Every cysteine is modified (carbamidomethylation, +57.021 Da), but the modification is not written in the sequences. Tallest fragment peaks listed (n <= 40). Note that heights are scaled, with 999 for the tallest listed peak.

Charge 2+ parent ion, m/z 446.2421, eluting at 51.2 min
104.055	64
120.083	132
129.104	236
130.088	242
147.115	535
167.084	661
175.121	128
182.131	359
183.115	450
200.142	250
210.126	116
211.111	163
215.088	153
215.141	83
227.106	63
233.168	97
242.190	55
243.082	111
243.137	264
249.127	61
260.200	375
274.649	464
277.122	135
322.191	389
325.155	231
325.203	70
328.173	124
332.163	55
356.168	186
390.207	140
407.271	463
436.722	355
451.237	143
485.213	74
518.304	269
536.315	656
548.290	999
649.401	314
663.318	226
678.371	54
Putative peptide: (-18.01)-EMIEFLK, 0.75
Neutral mass: 890.470 Da
Fragment ions:
M immonium: 104.055
F immonium: 120.083
y1-H2O: 129.104
y1-NH3: 130.088
y1: 147.115
a2: 215.088
y2-H2O: 242.190
b2: 243.082
y2: 260.200
y5++: 325.203
a3: 328.173
b3: 356.168
internal IEF: 390.207
y3: 407.271
b4: 485.213
y4-H2O: 518.304
y4: 536.315
y5: 649.401

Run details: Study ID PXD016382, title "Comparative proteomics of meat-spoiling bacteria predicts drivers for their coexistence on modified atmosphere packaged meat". Sample conditions: material: bacterial cells; medium: meat simulation medium; time: exponential growth phase. Digestion protease: trypsin. The measurements used Q Exactive HF-X as the mass spectrometer and HCD for fragmentation.